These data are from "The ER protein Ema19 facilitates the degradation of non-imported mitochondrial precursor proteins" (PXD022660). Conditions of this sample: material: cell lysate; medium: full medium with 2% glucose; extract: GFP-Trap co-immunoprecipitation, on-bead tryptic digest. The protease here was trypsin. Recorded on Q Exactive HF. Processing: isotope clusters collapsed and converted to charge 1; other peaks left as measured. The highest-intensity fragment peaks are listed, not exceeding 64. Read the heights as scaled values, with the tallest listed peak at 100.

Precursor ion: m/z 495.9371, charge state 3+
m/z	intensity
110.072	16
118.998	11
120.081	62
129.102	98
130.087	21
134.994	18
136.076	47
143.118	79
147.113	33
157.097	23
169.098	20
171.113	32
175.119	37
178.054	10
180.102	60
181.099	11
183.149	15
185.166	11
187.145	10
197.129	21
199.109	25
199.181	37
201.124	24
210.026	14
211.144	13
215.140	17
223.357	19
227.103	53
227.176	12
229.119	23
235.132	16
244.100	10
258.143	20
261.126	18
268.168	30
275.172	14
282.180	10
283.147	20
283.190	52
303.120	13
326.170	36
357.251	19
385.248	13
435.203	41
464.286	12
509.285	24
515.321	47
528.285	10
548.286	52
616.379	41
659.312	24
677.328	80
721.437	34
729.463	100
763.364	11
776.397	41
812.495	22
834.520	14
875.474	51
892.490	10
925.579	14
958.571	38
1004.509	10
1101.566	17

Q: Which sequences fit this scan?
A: GLLTPEVVELC[Carbamidomethyl]QK, very high

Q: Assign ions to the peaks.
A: y1-H2O (129.10), y1-NH3 (130.09), a2 (143.12), y1 (147.11), b2 (171.11), y2-NH3 (258.14), y2 (275.17), PEV internal (326.17), a4 (357.25), b4 (385.25), y3 (435.20), b5-H2O (464.29), y4 (548.29), y5-H2O (659.31), y5 (677.33), y6 (776.40), y7 (875.47), y8 (1004.51), y9 (1101.57)

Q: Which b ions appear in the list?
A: b2 and b4.

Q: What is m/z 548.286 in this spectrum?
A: What appears at m/z 548.286 is y4, namely the last 4 residues (LCQK), charge 1+.

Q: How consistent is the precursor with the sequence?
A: The m/z should be 495.9376 in theory, so the error is -0.9 ppm.